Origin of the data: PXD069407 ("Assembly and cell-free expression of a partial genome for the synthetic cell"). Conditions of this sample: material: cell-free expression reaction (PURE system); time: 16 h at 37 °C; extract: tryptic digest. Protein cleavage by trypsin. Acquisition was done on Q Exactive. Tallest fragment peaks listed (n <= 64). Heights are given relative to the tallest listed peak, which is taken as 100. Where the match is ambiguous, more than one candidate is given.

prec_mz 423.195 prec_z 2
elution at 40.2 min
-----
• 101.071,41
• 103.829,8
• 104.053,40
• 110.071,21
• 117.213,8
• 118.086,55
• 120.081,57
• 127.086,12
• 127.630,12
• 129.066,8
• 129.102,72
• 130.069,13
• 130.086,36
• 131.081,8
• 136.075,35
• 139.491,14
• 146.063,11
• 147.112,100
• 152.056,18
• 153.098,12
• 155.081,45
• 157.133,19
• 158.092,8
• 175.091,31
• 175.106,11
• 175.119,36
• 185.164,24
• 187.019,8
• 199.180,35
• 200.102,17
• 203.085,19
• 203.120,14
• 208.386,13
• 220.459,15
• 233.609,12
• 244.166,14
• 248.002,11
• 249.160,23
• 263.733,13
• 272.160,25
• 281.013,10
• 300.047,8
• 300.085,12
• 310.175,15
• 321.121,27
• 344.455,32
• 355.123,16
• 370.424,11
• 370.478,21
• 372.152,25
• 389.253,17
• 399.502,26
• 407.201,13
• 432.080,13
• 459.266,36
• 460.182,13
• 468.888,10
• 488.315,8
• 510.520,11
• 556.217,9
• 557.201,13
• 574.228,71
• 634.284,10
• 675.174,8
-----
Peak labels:
  118.09 y1 +V
  175.11 y2 +G
  272.16 y3 +P
  203.09 b2 +MA
  460.18 b4 +QE
  574.23 b5 +N
  556.22 b5-H2O
  557.20 b5-NH3
  175.09 a2
  372.15 internal QEN
  101.07 Q immonium
  104.05 M immonium
Likeliest peptide: MAQENPGV
Match probability: 98%
Competing matches: none close
Formula: C34H56N10O13S
Theoretical neutral mass: 844.3749 Da
Share of listed intensity explained: 25%
Protein: CDP-diacylglycerol--serine O-phosphatidyltransferase PssA (pssA, P23830)
Residues: 112-119
Termini: one end was not made by the enzyme
Residues whose order the peaks leave open: M1-A2, Q3-E4